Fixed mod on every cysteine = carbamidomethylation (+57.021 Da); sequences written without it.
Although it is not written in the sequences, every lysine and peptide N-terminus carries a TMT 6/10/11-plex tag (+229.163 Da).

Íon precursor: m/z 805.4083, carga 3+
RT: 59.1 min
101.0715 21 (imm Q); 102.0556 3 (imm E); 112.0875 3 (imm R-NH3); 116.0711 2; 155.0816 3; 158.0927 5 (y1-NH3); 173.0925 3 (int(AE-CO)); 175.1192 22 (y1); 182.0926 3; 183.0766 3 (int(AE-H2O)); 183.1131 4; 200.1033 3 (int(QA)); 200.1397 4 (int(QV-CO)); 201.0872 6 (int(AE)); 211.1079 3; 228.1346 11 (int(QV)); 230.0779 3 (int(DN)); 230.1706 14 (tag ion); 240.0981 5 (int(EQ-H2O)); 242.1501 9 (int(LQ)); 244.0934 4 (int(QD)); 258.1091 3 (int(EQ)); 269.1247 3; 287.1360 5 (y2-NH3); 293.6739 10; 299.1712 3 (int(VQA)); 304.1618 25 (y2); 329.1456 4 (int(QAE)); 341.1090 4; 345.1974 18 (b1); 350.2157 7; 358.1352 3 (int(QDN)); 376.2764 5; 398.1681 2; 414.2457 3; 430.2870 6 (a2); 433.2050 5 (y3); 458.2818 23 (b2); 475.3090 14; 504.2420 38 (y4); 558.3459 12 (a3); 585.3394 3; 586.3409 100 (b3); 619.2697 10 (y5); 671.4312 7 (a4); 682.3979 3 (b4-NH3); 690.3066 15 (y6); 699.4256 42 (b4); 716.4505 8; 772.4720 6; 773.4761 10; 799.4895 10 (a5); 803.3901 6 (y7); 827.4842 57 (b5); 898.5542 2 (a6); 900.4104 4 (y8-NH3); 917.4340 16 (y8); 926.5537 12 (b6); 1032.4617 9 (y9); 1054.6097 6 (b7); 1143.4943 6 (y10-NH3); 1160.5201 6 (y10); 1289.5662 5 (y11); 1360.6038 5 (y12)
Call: DLQLQVQAEQDNLADAEER
Match confidence: confident, 99%
Next best: none
PTMs: only the fixed ones
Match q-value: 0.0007
Protein: Myosin-7 (Myh7, Q91Z83)
Protein positions: 886-904
Taxon: Mus musculus
Cleavage: one end was not made by the enzyme

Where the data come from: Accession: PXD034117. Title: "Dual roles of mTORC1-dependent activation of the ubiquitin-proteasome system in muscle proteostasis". The sample was prepared from Mus musculus. The protease used was trypsin. Measured on Q Exactive HF.